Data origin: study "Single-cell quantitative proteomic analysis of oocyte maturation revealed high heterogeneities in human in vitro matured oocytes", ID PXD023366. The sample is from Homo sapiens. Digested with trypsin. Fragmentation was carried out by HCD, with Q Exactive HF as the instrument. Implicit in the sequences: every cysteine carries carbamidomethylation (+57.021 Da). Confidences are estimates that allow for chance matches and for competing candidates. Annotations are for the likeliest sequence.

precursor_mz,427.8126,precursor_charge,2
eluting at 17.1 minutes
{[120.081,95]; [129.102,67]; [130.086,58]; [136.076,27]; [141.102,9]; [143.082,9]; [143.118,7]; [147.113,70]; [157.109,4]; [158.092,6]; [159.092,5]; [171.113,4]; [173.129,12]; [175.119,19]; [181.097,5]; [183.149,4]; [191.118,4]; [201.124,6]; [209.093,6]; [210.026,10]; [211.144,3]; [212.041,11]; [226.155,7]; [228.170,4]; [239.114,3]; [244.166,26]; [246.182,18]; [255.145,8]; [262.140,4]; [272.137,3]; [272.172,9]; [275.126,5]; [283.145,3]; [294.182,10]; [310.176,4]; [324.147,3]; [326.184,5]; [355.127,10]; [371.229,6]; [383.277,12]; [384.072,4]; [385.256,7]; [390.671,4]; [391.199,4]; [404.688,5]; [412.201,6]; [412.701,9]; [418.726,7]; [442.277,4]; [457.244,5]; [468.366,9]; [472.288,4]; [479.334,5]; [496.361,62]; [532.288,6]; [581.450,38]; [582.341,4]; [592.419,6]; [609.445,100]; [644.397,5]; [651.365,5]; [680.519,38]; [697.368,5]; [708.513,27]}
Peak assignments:
147.113 y1+ +K
246.182 y2+ +V
383.277 b3+ +RII
496.361 b4+ +L
609.445 b5+ +L
708.513 b6+ +V
129.102 y1-H2O+
130.086 y1-NH3+
228.170 y2-H2O+
479.334 b4-NH3+
592.419 b5-NH3+
468.366 a4+
581.450 a5+
680.519 a6+
Best candidate: RIILLVK 65%